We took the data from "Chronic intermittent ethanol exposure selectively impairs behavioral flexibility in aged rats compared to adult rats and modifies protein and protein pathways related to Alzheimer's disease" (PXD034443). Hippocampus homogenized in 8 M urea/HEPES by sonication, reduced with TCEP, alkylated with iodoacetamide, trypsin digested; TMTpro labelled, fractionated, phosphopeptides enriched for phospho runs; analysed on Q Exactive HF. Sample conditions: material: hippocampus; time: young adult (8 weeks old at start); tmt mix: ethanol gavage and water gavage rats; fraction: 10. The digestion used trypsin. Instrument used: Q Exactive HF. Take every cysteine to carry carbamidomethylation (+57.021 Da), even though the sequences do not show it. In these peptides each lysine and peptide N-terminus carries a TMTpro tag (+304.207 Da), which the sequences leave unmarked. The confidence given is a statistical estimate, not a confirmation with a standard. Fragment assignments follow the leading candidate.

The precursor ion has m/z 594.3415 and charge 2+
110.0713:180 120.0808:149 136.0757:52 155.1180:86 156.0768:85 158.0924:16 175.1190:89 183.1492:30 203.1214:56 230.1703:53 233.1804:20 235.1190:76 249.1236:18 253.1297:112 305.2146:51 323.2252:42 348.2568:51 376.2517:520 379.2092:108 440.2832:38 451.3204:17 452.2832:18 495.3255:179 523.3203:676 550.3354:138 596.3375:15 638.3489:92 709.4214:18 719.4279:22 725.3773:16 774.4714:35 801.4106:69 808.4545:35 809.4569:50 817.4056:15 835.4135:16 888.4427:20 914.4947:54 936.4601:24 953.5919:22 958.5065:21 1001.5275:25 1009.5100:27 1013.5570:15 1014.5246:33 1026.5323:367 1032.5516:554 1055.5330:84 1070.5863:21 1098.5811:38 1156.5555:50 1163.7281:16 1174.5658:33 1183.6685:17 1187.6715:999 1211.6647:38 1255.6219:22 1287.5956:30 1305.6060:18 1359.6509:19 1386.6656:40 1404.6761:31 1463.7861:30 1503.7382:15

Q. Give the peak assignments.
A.
120.0808	imm(F)
136.0757	imm(Y)
158.0924	y1-NH3
175.1190	y1
305.2146	intact tag
452.2832	b1
495.3255	a2
523.3203	b2
550.3354	y4
638.3489	b3
801.4106	b4
914.4947	b5
1013.5570	b6
1187.6715	parent

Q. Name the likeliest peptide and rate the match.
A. FADYLVR
Confidence in the match: 95%

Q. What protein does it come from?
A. AVL9 cell migration associated (Avl9, A0ABK0LC07), residues 477 to 483.

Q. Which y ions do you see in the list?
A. y1 and y4.